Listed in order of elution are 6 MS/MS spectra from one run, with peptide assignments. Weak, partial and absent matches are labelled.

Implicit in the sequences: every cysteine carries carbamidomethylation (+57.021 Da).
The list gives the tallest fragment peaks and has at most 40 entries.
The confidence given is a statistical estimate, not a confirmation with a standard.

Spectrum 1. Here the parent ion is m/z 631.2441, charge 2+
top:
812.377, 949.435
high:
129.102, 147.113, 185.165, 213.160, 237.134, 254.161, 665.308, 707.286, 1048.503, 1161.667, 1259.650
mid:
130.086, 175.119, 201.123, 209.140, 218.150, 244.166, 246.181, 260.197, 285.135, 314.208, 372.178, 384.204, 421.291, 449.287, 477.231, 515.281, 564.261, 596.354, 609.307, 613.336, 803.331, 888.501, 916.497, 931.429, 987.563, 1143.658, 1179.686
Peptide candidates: unassigned
Several fragments fit a peptide of similar m/z: VIVHFTSSNEK [z=2] - 147.113 = y1, 213.160 = b2, 449.287 = b4, 477.231 = y4, 564.261 = y5, 596.354 = b5, 665.308 = y6, 812.377 = y7, 949.435 = y8, 1048.503 = y9

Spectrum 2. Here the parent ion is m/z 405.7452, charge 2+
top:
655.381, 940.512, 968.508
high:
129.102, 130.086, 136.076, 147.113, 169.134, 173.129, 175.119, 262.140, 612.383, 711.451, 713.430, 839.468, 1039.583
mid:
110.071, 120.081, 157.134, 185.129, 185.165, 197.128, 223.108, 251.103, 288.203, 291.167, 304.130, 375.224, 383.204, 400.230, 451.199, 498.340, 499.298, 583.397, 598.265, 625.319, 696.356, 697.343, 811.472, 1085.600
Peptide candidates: no peptide assigned

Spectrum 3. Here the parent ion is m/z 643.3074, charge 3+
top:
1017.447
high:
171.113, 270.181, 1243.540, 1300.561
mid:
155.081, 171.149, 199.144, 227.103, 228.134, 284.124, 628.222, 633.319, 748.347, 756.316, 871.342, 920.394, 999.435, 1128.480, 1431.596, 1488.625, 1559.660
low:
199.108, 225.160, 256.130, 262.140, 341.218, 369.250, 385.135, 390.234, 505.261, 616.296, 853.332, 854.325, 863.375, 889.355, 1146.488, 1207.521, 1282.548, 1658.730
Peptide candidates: no confident match

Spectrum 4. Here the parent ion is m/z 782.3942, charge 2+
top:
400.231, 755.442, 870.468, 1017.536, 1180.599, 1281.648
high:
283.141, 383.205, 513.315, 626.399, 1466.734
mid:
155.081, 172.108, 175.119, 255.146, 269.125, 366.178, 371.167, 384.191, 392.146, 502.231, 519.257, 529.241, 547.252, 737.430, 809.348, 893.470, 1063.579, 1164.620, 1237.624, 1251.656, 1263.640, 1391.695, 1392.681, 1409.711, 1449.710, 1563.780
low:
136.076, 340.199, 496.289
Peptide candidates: unassigned

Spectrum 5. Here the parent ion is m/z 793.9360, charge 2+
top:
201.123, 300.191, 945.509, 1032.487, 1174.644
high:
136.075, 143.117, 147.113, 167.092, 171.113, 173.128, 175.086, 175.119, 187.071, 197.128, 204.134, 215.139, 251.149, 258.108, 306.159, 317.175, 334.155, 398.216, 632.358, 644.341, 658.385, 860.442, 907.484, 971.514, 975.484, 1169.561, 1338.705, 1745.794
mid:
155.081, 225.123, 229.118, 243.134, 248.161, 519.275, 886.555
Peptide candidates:
1) GLGTDEQAIIDILTK, 65%
Assigned peaks: 143.117 = a2, 171.113 = b2, 147.113 = y1, 248.161 = y2, 886.555 = y8
Likely co-fragmented peptide: SLVLPGIGAFTIVDGK [z=2] - 201.123 = b2, 204.134 = y2, 300.191 = b3, 632.358 = y6, 907.484 = y9, 1174.644 = y12

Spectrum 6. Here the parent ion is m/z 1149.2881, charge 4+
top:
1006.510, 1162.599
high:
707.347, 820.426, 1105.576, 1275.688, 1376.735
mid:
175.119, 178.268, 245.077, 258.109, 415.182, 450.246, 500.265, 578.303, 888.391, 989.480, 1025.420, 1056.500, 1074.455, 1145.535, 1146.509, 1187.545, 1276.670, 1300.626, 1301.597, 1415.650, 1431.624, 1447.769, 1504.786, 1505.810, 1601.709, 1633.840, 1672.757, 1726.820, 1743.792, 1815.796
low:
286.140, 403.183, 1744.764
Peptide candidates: no peptide assigned
Several fragments fit a peptide of similar m/z: GIDEIYVEHMLDGEAAAEGATLGVWIEQQFR [z=3] - 175.119 = y1, 286.140 = b3, 415.182 = b4, 450.246 = y3, 578.303 = y4, 707.347 = y5, 820.426 = y6, 1006.510 = y7, 1056.500 = b9, 1105.576 = y8, 1162.599 = y9, 1187.545 = b10, 1275.688 = y10, 1300.626 = b11, 1376.735 = y11, 1415.650 = b12, 1447.769 = y12, 1504.786 = y13, 1601.709 = b14, 1633.840 = y14, 1672.757 = b15, 1743.792 = b16

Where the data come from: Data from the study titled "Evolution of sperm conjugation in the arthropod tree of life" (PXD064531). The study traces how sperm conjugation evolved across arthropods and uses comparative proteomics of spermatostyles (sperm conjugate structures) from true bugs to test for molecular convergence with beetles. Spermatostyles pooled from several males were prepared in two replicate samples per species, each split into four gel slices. Recorded for this sample: organism: Cuerna striata; material: spermatostyles (pooled from several males); extract: SDS-PAGE gel slice, in-gel tryptic digest; fraction: gel slice 2. The proteins were cleaved with trypsin. Recorded on Orbitrap Fusion Lumos.